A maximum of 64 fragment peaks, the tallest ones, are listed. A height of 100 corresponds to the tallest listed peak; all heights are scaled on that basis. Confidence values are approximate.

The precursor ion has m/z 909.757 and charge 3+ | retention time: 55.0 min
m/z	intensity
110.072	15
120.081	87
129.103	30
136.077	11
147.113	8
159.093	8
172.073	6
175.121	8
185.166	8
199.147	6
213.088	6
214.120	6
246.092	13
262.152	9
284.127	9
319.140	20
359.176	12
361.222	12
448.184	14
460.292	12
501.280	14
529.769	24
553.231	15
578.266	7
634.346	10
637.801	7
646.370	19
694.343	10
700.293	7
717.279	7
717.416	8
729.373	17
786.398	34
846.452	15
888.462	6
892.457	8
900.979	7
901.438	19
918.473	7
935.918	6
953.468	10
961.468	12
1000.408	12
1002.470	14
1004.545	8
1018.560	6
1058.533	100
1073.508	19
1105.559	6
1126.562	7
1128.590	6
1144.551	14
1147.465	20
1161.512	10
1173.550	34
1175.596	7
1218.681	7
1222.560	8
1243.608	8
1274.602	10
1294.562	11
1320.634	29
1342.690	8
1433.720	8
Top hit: NGFEPGDPADFFLFDPDEAWVVSR (prob. 0.99)
Modifications: none | Backbone bonds with an ion: 18 of 23 | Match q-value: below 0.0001 | Source protein: Dihydroorotase (pyrC, Q727F3) | Observed mass: 2726.249 Da | Residues whose order the peaks leave open: N1-G2, P5-D7, P8-D10
Fragment ions: 1058.53 (y9) | 120.08 (F immonium) | 1173.55 (y10) | 1320.63 (y11) | 529.77 (y9^2) | 319.14 (b3) | 1147.47 (b11) | 646.37 (y5) | 553.23 (int(PGDPAD)) | 846.45 (y7) | 448.18 (b4) | 1000.41 (b10) | 460.29 (y4) | 961.47 (y8) | 361.22 (y3) | 1294.56 (b12) | 262.15 (y2) | 284.13 (int(EPG)) | 159.09 (W immonium) | 175.12 (y1) | 1433.72 (y12) | 717.42 (y6) | 578.27 (y10-H2O^2) | 717.28 (b7) | 172.07 (b2) | 213.09 (int(DP)) | 199.15 (int(VV))
Probable second peptide in the scan: NMITGAAQMDGAIIVVAATDGPMPQTR (3+), giving 246.09 (b2) | 359.18 (b3) | 501.28 (y4) | 729.37 (y6) | 786.40 (y7) | 1002.47 (y9) | 1073.51 (y10) | 1144.55 (y11) | 1161.51 (b12) | 1274.60 (b13) | 1342.69 (y13)

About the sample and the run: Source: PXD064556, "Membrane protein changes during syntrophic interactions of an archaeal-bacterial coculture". The study's record names Nitratidesulfovibrio vulgaris str. Hildenborough and Methanococcus maripaludis S2. Recorded for this sample: material: whole cells; medium: CCMA medium, anaerobic, 37 °C; time: stationary phase. The proteins underwent trypsin digestion. MS instrument: Orbitrap Exploris 480 | fragmentation: HCD.